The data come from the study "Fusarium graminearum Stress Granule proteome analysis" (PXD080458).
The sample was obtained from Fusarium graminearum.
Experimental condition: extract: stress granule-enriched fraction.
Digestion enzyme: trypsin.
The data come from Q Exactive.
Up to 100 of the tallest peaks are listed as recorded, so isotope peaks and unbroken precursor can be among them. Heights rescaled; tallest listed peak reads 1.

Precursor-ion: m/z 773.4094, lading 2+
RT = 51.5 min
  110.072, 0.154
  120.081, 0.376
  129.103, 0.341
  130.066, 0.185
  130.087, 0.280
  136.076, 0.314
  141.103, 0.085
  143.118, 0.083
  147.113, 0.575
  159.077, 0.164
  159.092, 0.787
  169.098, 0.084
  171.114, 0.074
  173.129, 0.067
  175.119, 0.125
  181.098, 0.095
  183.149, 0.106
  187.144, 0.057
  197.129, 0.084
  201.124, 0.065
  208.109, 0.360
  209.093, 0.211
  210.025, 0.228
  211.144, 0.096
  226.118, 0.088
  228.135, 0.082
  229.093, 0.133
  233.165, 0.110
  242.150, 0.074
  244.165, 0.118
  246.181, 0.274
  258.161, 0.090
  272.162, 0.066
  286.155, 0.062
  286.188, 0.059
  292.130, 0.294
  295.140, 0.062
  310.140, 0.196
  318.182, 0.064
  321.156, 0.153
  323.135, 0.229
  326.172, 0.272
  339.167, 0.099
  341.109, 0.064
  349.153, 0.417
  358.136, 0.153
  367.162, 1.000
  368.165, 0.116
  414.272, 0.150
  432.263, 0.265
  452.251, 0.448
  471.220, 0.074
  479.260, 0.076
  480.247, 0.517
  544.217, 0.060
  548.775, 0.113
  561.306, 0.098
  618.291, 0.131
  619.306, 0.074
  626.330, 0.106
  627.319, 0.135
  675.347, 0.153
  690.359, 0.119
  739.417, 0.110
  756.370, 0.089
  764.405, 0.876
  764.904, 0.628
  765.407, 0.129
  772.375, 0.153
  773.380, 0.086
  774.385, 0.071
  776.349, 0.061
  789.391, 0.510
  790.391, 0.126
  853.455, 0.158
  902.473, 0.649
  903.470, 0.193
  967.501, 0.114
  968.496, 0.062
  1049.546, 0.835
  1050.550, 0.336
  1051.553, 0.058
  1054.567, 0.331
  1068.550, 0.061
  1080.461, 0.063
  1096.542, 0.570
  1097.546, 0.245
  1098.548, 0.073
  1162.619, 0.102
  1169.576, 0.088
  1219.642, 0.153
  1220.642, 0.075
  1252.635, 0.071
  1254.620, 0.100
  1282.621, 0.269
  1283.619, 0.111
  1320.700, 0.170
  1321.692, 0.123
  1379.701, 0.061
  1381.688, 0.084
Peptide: QPTGLFINNEWVK
Estimated confidence: 99%
Close rivals: none
Chemical formula: C72H108N18O20 | Theoretical neutral mass: 1544.7987 Da | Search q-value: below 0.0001 | Order not fixed by the main ion series: Q1-P2
Peak assignments: 120.081 [immonium F], 129.103 [y1-H2O], 130.087 [y1-NH3], 143.118 [int(GL-CO)], 147.113 [y1], 159.077 [int(TG)], 159.092 [immonium W], 171.114 [int(GL)], 208.109 [b2-H2O], 209.093 [b2-NH3], 226.118 [b2], 228.135 [int(IN)], 229.093 [int(NN)], 246.181 [y2], 258.161 [int(WV-CO)], 272.162 [int(TGL)], 286.155 [int(WV)], 310.140 [b3-NH3], 318.182 [int(GLF)], 358.136 [int(NNE)], 367.162 [b4-NH3], 368.165 [b4-NH3 iso1], 432.263 [y3], 471.220 [int(INNE)], 479.260 [b5-H2O], 480.247 [b5-NH3], 544.217 [int(NNEW)], 561.306 [y4], 626.330 [b6-H2O], 627.319 [b6-NH3], 675.347 [y5], 739.417 [b7-H2O], 764.405 [precursor-H2O++], 764.904 [precursor-H2O++ iso1], 765.407 [precursor-H2O++ iso2], 789.391 [y6], 790.391 [y6 iso1], 853.455 [b8-H2O], 902.473 [y7], 903.470 [y7 iso1], 967.501 [b9-H2O], 1049.546 [y8], 1050.550 [y8 iso1], 1051.553 [y8 iso2], 1096.542 [b10-H2O], 1097.546 [b10-H2O iso1], 1098.548 [b10-H2O iso2], 1162.619 [y9], 1219.642 [y10], 1220.642 [y10 iso1], 1282.621 [b11-H2O], 1283.619 [b11-H2O iso1], 1320.700 [y11], 1321.692 [y11 iso1], 1381.688 [b12-H2O]